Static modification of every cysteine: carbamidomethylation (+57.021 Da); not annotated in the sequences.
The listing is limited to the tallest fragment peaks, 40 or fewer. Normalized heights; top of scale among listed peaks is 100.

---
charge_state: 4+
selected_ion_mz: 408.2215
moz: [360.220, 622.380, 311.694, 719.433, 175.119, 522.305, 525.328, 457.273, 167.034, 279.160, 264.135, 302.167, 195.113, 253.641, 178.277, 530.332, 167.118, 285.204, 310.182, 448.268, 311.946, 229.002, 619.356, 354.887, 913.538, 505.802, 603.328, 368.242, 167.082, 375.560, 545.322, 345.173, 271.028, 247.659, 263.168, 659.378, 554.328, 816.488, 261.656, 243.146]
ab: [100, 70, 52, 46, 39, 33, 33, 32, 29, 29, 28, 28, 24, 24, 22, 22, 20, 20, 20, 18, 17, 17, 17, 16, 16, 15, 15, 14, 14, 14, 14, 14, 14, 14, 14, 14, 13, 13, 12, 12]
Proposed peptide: LGGKS[+79.9663]PPPPPPPPRR
Estimated probability: 0.99
Theoretical neutral mass: 1628.8552 Da | Precursor error: +1.0 ppm | Explained intensity: 63% | Cleavages seen: 8 of 14 | Neutral mass: 1628.857 Da | Stretches of unproven order: L1-S5, P12-R14
Peak annotations:
175.119,y1
525.328,y4
263.168,y4^2+
622.380,y5
311.694,y5^2+
719.433,y6
360.220,y6^2+
816.488,y7
913.538,y8
457.273,y8^2+
505.802,y9^2+
554.328,y10^2+
522.305,b6-H3PO4
261.656,b6-H3PO4^2+
619.356,b7-H3PO4
310.182,b7-H3PO4^2+
167.118,internal PP-CO
195.113,internal PP
243.146,internal GGK
448.268,internal PPPR
545.322,internal PPPPR

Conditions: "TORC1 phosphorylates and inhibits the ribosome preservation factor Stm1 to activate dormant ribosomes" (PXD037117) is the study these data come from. Organisms in this study: Saccharomyces cerevisiae and Homo sapiens. Sample conditions: extract: phosphopeptides (Fe(III)-IMAC enrichment). Instrument used: Orbitrap Fusion Lumos.